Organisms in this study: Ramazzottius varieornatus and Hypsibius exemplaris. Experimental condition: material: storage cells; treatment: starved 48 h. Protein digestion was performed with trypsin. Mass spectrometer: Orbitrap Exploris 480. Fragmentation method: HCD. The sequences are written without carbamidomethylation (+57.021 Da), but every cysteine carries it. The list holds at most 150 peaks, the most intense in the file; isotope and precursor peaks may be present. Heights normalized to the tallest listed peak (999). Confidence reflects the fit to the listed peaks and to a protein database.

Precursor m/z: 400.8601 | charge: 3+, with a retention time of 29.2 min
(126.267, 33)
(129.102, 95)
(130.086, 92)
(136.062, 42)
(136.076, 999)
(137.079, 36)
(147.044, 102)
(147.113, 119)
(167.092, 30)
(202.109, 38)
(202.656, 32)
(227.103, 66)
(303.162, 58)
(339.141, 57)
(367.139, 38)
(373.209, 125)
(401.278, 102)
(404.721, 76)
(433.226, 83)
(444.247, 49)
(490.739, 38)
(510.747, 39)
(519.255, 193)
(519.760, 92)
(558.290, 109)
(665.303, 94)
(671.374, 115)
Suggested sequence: YGDGHINAPEK, 0.99
Calculated mass: 1199.5571 Da
Precursor mass error: +1.1 ppm
Share of listed intensity explained: 77%
Species: Hypsibius exemplaris
Measured neutral mass: 1199.558 Da
Residues whose order the peaks leave open: D3-G4, P9-E10
Peak labels: 136.08: Y immonium, 519.26: y10^2+, 373.21: y3, 147.11: y1, 671.37: y6, 558.29: y5, 129.10: y1-H2O, 519.76: y10^2+ isotope, 130.09: y1-NH3, 404.72: y7^2+, 227.10: int(PE), 444.25: y4, 510.75: y10-NH3^2+, 490.74: y9^2+, 367.14: int(GDGH), 137.08: Y immonium isotope